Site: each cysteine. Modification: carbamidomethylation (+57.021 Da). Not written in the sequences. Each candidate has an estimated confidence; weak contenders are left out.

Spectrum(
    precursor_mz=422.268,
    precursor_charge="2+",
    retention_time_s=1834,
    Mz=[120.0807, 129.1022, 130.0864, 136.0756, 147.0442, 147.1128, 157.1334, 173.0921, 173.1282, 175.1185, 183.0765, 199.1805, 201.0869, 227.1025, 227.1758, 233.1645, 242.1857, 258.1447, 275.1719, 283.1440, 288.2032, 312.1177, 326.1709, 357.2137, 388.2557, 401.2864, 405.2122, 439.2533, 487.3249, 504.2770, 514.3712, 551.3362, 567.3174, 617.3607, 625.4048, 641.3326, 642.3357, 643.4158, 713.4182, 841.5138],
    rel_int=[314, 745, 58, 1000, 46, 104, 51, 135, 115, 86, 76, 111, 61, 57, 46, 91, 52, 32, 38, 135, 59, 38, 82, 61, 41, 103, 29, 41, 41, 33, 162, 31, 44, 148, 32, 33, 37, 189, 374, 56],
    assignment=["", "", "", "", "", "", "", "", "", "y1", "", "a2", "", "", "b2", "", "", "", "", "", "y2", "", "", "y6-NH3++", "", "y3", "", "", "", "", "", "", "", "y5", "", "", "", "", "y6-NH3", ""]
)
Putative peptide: LIESLLR
P(correct): 0.45
Alternatives: LIISELR (prob. 0.30); other (prob. 0.25)
Precursor neutral mass: 842.521 Da

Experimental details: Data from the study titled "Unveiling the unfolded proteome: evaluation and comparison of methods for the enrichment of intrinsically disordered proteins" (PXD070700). Origin (species): Homo sapiens. Conditions of this sample: strain: MDA-MB-231; material: cells; health: breast adenocarcinoma; medium: DMEM with 10% fetal bovine serum. The peptides come from proteins digested with trypsin. Precursors were fragmented using HCD; instrument: Orbitrap Exploris 240.